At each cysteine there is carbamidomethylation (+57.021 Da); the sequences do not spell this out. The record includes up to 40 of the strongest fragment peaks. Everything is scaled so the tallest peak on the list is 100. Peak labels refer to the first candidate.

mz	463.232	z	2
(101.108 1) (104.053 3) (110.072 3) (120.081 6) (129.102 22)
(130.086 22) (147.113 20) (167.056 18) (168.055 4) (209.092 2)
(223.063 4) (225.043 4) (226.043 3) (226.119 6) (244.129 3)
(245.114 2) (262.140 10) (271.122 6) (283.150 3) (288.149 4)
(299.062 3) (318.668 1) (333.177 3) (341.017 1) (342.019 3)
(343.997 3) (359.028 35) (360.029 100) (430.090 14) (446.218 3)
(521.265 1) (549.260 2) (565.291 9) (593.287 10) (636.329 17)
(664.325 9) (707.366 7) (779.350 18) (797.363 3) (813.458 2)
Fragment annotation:
| m/z | ion |
|---|---|
| 147.113 | y1 +K |
| 262.140 | y2 +D |
| 333.177 | y3 +A |
| 288.149 | b2 +MR |
| 446.218 | b4 +GT |
| 593.287 | b5 +F |
| 664.325 | b6 +A |
| 779.350 | b7 +D |
| 129.102 | y1-H2O |
| 130.086 | y1-NH3 |
| 244.129 | y2-H2O |
| 245.114 | y2-NH3 |
| 271.122 | b2-NH3 |
| 565.291 | a5 |
| 636.329 | a6 |
| 101.108 | K immonium |
| 104.053 | M immonium |
| 120.081 | F immonium |
Sequences that fit:
1. MRGTFADK: 99%
Calculated mass: 924.4487 Da
Intensity explained: 43%
Bonds covered: 5 of 7
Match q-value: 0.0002
Protein: U2 small nuclear ribonucleoprotein B'' (Snrpb2, Q9CQI7)
Residues: 94-101
Observed mass: 924.449 Da
Residues whose order the peaks leave open: M1-R2, G3-T4

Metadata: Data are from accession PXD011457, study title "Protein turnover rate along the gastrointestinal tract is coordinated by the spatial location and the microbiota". Sampled organism(s): Mus musculus. The study measures protein turnover and expression of intestinal epithelial cell proteins in mice by in vivo stable isotope labelling over time. Five intestinal segments are compared, and germ-free mice are compared with conventionally raised mice. The sample: fraction: SAX fraction pH 11. For digestion, trypsin was used. Ions fragmented via HCD.